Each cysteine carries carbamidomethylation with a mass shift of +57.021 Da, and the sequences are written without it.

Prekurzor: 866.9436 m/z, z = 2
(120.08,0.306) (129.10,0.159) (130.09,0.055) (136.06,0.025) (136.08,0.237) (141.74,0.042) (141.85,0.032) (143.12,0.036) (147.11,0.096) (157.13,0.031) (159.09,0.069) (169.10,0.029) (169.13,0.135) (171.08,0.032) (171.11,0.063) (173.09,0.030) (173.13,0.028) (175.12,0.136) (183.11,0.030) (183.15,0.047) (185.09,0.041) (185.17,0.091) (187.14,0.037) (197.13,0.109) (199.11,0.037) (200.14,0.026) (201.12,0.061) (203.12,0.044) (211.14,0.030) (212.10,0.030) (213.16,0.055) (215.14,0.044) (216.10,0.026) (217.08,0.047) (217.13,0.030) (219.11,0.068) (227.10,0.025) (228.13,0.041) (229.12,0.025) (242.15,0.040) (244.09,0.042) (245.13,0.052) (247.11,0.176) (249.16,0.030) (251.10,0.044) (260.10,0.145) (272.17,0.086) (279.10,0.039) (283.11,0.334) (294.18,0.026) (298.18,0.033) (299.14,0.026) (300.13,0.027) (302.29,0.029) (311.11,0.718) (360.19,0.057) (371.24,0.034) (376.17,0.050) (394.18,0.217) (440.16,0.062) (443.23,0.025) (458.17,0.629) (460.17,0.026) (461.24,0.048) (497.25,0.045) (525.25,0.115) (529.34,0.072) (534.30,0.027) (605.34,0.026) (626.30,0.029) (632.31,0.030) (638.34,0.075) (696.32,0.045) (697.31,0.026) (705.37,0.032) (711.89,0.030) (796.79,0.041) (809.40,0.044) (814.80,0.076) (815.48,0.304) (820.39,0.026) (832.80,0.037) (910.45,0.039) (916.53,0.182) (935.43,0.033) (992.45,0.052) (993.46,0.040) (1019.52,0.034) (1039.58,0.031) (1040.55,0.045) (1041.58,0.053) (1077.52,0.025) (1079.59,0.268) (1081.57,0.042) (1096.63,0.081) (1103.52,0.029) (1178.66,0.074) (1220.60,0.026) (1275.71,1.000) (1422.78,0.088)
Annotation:
ion	m/z
immonium F	120.08
immonium Y	136.08
internal PV-CO	169.13
internal TP-CO	171.11
y1+	175.12
internal PL-CO	183.15
internal PV	197.13
internal TP	199.11
internal PL	211.14
internal FP-CO	217.13
internal FP	245.13
b2-CH4SO+	247.11
y2+	272.17
a2+	283.11
b2+	311.11
internal PVY	360.19
y3+	371.24
b3-CH4SO+	394.18
b3-H2O+	440.16
b3+	458.17
internal PVYT	461.24
y4+	534.30
y5+	605.34
y12++	711.89
y7+	815.48
y8+	916.53
y9+	1079.59
y10+	1178.66
y11+	1275.71
y12+	1422.78
Peptide matches:
- M[Oxidation]YFPVYTPLAYVPR (0.99)
Modified residues: oxidation on M1 | Formula: C85H121N17O20S | Theoretical neutral mass: 1731.8695 Da | Explained intensity: 64% | Cleavages seen: 11 of 13 | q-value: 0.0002 | Protein's organism: Ectocarpus siliculosus

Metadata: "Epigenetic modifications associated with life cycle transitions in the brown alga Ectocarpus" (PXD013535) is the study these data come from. Organism: Ectocarpus siliculosus. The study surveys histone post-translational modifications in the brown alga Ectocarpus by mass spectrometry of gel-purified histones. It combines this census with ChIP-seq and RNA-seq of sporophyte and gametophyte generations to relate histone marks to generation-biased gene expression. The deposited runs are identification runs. The sample was digested using trypsin. Run on Q Exactive HF-X, fragmented with HCD.